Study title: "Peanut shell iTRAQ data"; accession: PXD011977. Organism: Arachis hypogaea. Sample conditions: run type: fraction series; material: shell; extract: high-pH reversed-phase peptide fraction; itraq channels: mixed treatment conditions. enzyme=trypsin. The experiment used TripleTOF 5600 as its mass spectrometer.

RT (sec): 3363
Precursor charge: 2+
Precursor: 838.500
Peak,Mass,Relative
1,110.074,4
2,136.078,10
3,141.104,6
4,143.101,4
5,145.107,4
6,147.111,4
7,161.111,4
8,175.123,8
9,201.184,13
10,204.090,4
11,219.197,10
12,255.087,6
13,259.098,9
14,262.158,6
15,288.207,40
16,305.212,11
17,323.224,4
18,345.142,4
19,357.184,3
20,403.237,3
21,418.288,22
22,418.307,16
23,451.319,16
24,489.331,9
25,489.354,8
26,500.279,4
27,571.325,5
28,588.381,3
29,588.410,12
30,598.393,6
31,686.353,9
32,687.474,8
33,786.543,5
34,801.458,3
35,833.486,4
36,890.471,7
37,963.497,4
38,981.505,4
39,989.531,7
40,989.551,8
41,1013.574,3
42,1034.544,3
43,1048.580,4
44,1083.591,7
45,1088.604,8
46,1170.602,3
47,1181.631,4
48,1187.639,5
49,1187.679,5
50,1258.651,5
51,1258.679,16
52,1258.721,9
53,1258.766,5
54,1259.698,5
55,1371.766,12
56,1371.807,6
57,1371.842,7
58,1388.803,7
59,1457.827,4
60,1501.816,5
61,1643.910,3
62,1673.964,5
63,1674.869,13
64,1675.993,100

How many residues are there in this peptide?
Residue count: 13.

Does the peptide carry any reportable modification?
Yes, this peptide carries an iTRAQ 8-plex tag on the N-terminus.

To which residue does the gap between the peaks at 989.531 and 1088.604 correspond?
The difference is 99.073, which corresponds to valine (V), residue mass 99.068.

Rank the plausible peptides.
[iTRAQ8plex]-IAVVVGTITDDIR 99%

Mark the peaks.
175.123 is y1 | 288.207 is y2 | 403.237 is y3 | 418.307 is b1 | 489.331 is b2 | 588.410 is b3 | 687.474 is b4 | 786.543 is b5 | 890.471 is y8 | 989.531 is y9 | 1088.604 is y10 | 1187.679 is y11 | 1258.721 is y12 | 1388.803 is b11

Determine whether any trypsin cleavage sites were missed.
There are none.